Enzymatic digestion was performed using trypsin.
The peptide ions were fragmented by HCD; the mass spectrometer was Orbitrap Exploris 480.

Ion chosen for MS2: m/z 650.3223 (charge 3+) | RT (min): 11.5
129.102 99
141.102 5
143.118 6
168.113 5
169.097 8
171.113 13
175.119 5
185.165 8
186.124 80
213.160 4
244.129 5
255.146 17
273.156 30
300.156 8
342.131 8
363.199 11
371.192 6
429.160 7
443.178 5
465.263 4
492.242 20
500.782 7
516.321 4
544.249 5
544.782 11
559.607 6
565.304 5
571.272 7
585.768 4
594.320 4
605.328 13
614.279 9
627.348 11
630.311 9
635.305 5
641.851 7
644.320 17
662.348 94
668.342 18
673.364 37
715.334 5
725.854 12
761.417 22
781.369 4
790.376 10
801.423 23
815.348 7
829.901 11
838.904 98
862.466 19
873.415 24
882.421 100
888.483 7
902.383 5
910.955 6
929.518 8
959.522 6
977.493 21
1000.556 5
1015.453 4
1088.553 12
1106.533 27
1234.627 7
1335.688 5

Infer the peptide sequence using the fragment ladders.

The precursor's neutral mass is 1947.945 Da, given m/z 650.3223 and charge 3+.

y ladder (C-terminus first), start = water + proton (19.018):
y1 175.119: +156.101 = R
y3 363.199: +188.080 = a gap, perhaps G + M, or S + T
y4 492.242: +129.043 = E
y5 605.328: +113.086 = L/I
y6 662.348: +57.020 = G
y7 761.417: +99.069 = V
y8 862.466: +101.049 = T
y9 977.493: +115.027 = D
y10 1106.533: +129.040 = E
y11 1234.627: +128.094 = K
y12 1335.688: +101.061 = T
Delta mass, final y ion to intact peptide (MH+): 613.26 = residues not identified by this step

The b series is read from the N-terminus and starts from a proton (1.007):
b2 186.124: +185.117 = a gap, perhaps G + K
b3 273.156: +87.032 = S
b 614.279: +341.123 = residues not identified by this step
b 715.334: +101.055 = T

Partial sequence: [185.117 Da]S[341.123 Da]TKEDTVGLE[188.080 Da]R. Each L may be isoleucine.

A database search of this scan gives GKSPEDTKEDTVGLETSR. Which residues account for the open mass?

185.117: GK, 185.116 by calculation
341.123: PED, 341.122 by calculation
188.080: TS, 188.080 by calculation
Peptide mass: 1947.939 Da (calculated).

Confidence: near certain
Peak identities: {"int. GL-CO": 143.118, "b2-H2O": 168.113, "b2-NH3": 169.097, "int. GL": 171.113, "y1": 175.119, "b2": 186.124, "b3-H2O": 255.146, "b3": 273.156, "int. GLE": 300.156, "int. PED": 342.131, "y3": 363.199, "int. SPED": 429.160, "int. PEDT": 443.178, "y4": 492.242, "b10 2+": 544.249, "y15 3+": 559.607, "int. PEDTK": 571.272, "b11-H2O 2+": 585.768, "y5": 605.328, "b6": 614.279, "b12-H2O 2+": 635.305, "y6": 662.348, "y12 2+": 668.342, "b7": 715.334, "y13 2+": 725.854, "y7": 761.417, "y14-H2O 2+": 781.369, "y14 2+": 790.376, "y15-H2O 2+": 829.901, "y15 2+": 838.904, "y8": 862.466, "y16-H2O 2+": 873.415, "y16 2+": 882.421, "y9": 977.493, "y10": 1106.533, "y11": 1234.627, "y12": 1335.688}